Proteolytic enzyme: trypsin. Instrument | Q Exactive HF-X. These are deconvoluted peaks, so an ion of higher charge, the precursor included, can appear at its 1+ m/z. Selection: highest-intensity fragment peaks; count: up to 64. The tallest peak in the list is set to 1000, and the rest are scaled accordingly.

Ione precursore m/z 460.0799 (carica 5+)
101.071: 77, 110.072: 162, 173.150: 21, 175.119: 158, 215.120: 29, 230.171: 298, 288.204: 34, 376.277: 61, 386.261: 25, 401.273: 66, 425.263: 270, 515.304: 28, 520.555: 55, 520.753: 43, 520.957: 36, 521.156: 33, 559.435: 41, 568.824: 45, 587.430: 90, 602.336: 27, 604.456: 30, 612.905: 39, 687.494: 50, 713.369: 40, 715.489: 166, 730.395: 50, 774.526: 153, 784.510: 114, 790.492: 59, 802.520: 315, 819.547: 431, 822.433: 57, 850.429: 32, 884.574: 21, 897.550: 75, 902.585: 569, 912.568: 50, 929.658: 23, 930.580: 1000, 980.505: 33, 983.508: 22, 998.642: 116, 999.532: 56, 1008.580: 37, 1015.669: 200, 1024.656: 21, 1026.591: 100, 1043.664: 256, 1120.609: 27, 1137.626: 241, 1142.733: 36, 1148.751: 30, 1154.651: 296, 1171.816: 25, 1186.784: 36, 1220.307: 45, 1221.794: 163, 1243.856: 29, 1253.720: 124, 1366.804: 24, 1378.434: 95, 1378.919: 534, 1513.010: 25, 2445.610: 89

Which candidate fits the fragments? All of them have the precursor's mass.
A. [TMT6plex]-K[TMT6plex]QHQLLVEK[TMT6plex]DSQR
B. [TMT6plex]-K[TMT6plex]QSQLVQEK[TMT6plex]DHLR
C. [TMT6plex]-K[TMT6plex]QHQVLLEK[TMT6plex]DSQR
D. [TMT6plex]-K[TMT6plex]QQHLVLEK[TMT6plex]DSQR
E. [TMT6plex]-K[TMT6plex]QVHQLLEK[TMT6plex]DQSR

The answer is B.

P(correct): 99%
Peak assignments: 101.071 [immonium Q]; 110.072 [immonium H]; 175.119 [y1]; 230.171 [whole tag]; 288.204 [y2]; 425.263 [y3]; 559.435 [a1]; 568.824 [y7-H2O^2]; 587.430 [b1]; 602.336 [EK[TMT6plex]D internal]; 687.494 [a2]; 715.489 [b2]; 730.395 [QEK[TMT6plex]D internal]; 774.526 [a3]; 784.510 [b3-H2O]; 802.520 [b3]; 897.550 [y5]; 902.585 [a4]; 912.568 [b4-H2O]; 930.580 [b4]; 1008.580 [y6-H2O]; 1015.669 [a5]; 1026.591 [y6]; 1043.664 [b5]; 1137.626 [y7-NH3]; 1142.733 [b6]; 1154.651 [y7]; 1253.720 [y8]; 1366.804 [y9]